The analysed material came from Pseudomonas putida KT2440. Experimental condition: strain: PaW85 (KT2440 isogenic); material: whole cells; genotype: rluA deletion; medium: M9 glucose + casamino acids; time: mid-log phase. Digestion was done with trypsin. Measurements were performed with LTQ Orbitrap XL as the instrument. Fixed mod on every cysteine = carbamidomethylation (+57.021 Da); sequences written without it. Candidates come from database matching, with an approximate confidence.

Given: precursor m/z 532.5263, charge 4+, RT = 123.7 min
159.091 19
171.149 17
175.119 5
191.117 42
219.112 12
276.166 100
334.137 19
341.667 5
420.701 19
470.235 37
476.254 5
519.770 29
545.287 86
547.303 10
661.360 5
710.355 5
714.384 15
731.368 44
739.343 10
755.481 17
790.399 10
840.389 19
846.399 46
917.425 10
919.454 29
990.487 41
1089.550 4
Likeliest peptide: LYRLDEEAVVVTGHGPDTR
Certainty: 99%
Elemental formula: C92H147N27O31; Monoisotopic mass: 2126.0756 Da; Error: +0.2 ppm; Share of listed intensity explained: 63%; Bond coverage: 11 of 18; Protein: Metallo-beta-lactamase family protein (PP_0772, Q88PS6); Organism: Pseudomonas putida; Residues the ladder does not order: L1-D5, H14-D17
Peaks accounted for: {"y1": 175.119, "y2": 276.166, "y6(2+)": 341.667, "y8(2+)": 420.701, "y9(2+)": 470.235, "y10(2+)": 519.770, "b9(2+)": 545.287, "b5": 661.360, "b13-H2O(2+)": 714.384, "y7": 739.343, "b6": 790.399, "y8": 840.389, "b7": 919.454, "b8": 990.487, "b9": 1089.550}